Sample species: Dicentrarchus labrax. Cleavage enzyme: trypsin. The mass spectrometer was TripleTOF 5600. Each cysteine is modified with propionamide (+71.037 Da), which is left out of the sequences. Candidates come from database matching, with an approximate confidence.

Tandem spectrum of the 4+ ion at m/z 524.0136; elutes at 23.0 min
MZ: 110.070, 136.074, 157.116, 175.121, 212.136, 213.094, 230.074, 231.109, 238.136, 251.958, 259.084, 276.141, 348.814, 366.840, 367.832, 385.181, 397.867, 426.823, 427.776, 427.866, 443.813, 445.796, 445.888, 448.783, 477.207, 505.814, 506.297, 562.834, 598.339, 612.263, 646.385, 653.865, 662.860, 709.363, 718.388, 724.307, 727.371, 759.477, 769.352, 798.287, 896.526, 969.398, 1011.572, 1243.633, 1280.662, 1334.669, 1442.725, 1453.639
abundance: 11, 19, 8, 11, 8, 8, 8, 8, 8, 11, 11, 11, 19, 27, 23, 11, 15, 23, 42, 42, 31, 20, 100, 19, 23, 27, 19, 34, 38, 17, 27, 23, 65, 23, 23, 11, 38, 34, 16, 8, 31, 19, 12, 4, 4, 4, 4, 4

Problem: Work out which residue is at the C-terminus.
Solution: Arginine (R)

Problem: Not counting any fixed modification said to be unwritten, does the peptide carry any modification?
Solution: Yes; oxidation on M1.

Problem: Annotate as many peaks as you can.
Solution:
y1 +R 175.121
y5 646.385
y6 +L 759.477
y7 +H 896.526
y8 +D 1011.572
y9 2+ +L 562.834
y10 2+ +A 598.339
y11 2+ +E 662.860
b2 +M(ox)K 276.141
b4 +NS 477.207
b8 969.398
y11-H2O 2+ 653.865
y12-H2O 2+ 718.388
imm(H) 110.070
imm(Y) 136.074

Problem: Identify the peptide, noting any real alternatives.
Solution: M(ox)KNSYEEALDHLETLKR
Certainty: 99%

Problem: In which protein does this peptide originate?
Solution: Myosin-7B (LOC127361202, A0A8P4GME8), residues 1490 to 1506 (other genes whose proteins hold it: 15).